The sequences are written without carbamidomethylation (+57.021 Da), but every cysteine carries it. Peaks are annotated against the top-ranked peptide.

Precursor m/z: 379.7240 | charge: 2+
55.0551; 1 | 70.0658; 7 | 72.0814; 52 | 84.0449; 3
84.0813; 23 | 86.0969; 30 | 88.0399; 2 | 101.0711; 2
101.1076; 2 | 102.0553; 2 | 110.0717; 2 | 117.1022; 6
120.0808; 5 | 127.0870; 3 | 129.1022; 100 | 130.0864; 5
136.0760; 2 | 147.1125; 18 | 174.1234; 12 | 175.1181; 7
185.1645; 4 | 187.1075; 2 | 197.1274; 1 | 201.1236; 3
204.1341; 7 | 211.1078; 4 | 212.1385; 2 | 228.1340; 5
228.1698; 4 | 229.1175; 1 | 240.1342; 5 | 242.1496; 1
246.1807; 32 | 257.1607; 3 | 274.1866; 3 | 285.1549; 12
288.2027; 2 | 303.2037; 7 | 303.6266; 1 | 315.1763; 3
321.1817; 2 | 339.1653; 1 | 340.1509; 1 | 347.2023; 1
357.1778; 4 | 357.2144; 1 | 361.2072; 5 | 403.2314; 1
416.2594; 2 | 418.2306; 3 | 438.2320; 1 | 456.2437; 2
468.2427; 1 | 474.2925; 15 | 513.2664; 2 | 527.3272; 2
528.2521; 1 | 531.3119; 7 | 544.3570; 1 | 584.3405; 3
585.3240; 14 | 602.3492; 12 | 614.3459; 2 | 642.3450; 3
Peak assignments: 72.0814 immonium V, 84.0449 immonium E-H2O, 84.0813 immonium K-NH3, 101.0711 immonium Q, 101.1076 immonium K, 102.0553 immonium E, 129.1022 y1-H2O, 130.0864 y1-NH3, 147.1125 y1, 211.1078 b2-NH3, 228.1340 b2, 228.1698 y2-H2O, 246.1807 y2, 257.1607 a3, 285.1549 b3, 321.1817 y6-H2O^2, 474.2925 y4, 513.2664 b5, 531.3119 y5, 642.3450 y6-NH3
Peptide call: VQGEVVK (prob. 0.80); alternatively something unlisted (prob. 0.20)
Neutral mass: 757.433 Da

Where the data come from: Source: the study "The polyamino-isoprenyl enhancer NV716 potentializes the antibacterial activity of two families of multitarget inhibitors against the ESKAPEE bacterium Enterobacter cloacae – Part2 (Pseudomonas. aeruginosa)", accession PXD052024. Taxonomy: Pseudomonas aeruginosa BWHPSA046. Experimental condition: strain: PAO1; material: total cell lysate; extract: streptavidin enrichment of desthiobiotin-clicked proteins. enzyme=trypsin. The experiment used Q Exactive Plus as its mass spectrometer. Note that fragments of known charge are reported as if singly charged.